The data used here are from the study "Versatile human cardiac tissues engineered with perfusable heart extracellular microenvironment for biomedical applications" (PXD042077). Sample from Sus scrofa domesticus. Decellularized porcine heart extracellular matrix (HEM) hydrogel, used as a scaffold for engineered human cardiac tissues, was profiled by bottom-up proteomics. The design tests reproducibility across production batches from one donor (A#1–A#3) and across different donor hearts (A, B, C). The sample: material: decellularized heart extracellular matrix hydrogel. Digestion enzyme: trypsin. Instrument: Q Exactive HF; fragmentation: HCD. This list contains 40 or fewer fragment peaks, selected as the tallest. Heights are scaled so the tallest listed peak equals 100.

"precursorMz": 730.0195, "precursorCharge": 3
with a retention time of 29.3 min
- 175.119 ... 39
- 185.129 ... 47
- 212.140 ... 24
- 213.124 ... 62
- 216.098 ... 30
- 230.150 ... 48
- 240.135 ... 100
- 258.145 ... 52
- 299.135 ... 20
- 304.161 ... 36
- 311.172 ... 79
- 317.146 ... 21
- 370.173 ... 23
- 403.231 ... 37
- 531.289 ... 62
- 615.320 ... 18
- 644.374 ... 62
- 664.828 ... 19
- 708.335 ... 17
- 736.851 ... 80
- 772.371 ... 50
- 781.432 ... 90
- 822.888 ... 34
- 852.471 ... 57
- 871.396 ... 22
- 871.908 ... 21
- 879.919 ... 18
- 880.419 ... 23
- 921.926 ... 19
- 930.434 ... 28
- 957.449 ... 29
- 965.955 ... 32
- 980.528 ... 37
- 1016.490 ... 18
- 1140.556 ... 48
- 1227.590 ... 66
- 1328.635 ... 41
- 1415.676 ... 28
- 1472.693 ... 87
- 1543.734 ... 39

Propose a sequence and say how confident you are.
[Carbamidomethyl]-VTATNTAGSTSC[Carbamidomethyl]QAHLQVER
ID confidence: probable, 85%

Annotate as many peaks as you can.
240.14 b2-H2O, 781.43 y6, 1472.69 y13, 736.85 y13 2+, 311.17 b3-H2O, 1227.59 y10, 531.29 y4, 644.37 y5, 852.47 y7, 258.15 b2, 772.37 y14 2+, 1140.56 y9, 230.15 a2, 1328.64 y11, 1543.73 y14, 175.12 y1, 403.23 y3, 980.53 y8, 304.16 y2, 822.89 y15 2+, 965.96 y18 2+, 216.10 int TN, 957.45 y18-NH3 2+, 930.43 y17 2+, 1415.68 y12, 880.42 y16 2+ iso1, 871.40 y16-NH3 2+, 317.15 int TNT, 299.14 int TNT-H2O, 921.93 y17-NH3 2+, 664.83 y11 2+, 879.92 y16 2+, 1016.49 y19 2+, 708.34 y12 2+

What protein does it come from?
Titin (A0A480SN35), residues 26643 to 26662 (other genes whose proteins hold it: 18).

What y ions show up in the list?
y1, y2, y3, y4, y5, y6, y7, y8, y9, y10, y11, y12, y13, y14, y15, y16, y17, y18 and y19.

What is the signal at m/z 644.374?
The ion y5 gives the peak at m/z 644.374; it corresponds to the last 5 residues (LQVER), charge 1+.